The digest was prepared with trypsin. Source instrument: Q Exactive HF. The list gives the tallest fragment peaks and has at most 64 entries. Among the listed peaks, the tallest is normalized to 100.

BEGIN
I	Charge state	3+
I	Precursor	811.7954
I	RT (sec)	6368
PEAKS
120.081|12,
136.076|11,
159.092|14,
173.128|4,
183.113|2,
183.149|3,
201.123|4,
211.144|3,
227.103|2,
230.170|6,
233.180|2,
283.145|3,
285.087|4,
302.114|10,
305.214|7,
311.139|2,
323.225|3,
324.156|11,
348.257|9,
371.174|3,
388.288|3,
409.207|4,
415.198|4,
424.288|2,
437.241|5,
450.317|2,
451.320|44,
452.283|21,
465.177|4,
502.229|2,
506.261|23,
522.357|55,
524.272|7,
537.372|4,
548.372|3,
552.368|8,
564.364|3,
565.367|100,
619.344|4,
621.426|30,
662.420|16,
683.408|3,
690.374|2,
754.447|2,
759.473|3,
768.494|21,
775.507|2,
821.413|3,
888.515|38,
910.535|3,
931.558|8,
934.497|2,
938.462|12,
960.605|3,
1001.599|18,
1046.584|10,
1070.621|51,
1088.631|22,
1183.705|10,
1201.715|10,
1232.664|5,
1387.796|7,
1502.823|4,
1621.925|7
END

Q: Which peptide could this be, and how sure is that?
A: [TMTpro]-FIPPELSIWDYFVAK[TMTpro]
Match confidence: confident

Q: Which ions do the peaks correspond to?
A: [(565.367, "b2"), (522.357, "y2"), (1070.621, "b7-H2O"), (451.320, "y1"), (888.515, "b5"), (621.426, "y3"), (1088.631, "b7"), (768.494, "y4"), (452.283, "b1"), (1001.599, "b6"), (662.420, "b3"), (159.092, "imm(W)"), (120.081, "imm(F)"), (324.156, "internal-PPE"), (136.076, "imm(Y)"), (1201.715, "b8"), (1183.705, "b8-H2O"), (302.114, "internal-WD"), (1046.584, "y6"), (931.558, "y5"), (1387.796, "b9"), (524.272, "internal-PPELS"), (305.214, "cleaved tag"), (1232.664, "y7"), (437.241, "internal-IPPE"), (415.198, "internal-IWD"), (1502.823, "b10"), (173.128, "internal-LS-CO"), (465.177, "internal-WDY"), (201.123, "internal-LS"), (537.372, "a2"), (283.145, "internal-YF-CO"), (759.473, "b4"), (183.149, "internal-IP-CO"), (211.144, "internal-IP"), (502.229, "internal-SIWD"), (227.103, "internal-PE"), (311.139, "internal-YF"), (183.113, "internal-LS-H2O"), (424.288, "a1")]

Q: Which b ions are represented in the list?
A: b1, b2, b3, b4, b5, b6, b7, b8, b9 and b10.

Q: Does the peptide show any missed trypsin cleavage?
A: None were missed.